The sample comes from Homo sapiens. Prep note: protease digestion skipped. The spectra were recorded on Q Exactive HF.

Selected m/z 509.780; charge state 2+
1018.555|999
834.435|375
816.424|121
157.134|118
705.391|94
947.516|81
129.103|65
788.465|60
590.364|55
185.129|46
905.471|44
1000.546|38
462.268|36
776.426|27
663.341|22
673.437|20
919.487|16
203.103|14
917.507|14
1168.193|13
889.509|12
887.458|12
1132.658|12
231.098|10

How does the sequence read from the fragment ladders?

In neutral form, the 2+ precursor at m/z 509.780 has a mass of 1017.545 Da.

In the y series, reading runs from the C-terminus and begins at water plus a proton (19.018):
y 462.268: +443.250 = an unresolved gap
y 590.364: +128.096 = K
y 705.391: +115.027 = D
y 834.435: +129.044 = E
y 947.516: +113.081 = L/I
How far from the last y ion to MH+? 71.04 = A

We read the b series from the N-terminus, starting from a proton (1.007):
b2 185.129: +184.122 = possibly A + L/I
b 887.458: +702.329 = an unresolved gap
Delta (MH+ - H2O - last b): 113.08 = L/I

b 887.458 plus y 462.268 differs from the neutral mass plus two protons by 330.17 = an unresolved gap

What the steps support is ALEDK[gap 330.17]L; they leave the rest open. L is written for L/I.

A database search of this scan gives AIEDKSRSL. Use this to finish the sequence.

The gap of 330.17 is SRS, calculated 330.165.
Calculated mass 1017.545 Da; observed 1017.545 Da.

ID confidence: confident
Fragment matches: a2 157.134; b2 185.129; y4 462.268; y5 590.364; y6 705.391; y7-H2O 816.424; y7 834.435; b8 887.458; y8 947.516; precursor 1018.555